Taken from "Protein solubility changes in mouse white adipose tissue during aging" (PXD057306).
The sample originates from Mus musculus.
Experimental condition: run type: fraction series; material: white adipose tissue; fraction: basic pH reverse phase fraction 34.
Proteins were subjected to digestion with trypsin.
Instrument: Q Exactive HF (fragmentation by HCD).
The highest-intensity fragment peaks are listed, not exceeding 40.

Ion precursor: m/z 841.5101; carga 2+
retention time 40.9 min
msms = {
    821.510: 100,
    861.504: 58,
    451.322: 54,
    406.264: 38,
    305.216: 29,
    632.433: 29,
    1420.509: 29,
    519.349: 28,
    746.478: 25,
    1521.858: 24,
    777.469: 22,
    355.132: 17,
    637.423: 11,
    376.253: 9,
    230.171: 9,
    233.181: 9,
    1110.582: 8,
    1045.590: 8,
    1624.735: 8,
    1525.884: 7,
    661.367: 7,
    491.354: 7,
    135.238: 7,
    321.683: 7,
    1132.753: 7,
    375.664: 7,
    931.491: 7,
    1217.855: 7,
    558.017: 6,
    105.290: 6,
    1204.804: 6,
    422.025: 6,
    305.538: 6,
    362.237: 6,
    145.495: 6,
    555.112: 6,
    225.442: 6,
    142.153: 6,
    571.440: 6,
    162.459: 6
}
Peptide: [TMTpro]-TLLNDPSSVK[TMTpro]
How sure: almost certain
Modified residues: a TMTpro tag on the N-terminus and a TMTpro tag on K10
Calculated monoisotopic mass: 1680.9907 Da
Error: +8.9 ppm
Matched intensity: 60%
Bond coverage: 7 of 9
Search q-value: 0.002
Organism: Mus musculus
Observed mass: 1681.006 Da
Peak assignments: 451.322 is y(1)+; 637.423 is y(3)+; 821.510 is y(5)+; 406.264 is b(1)+; 519.349 is b(2)+; 632.433 is b(3)+; 746.478 is b(4)+; 861.504 is b(5)+; 1045.590 is b(7)+; 491.354 is a(2)+; 305.216 is intact tag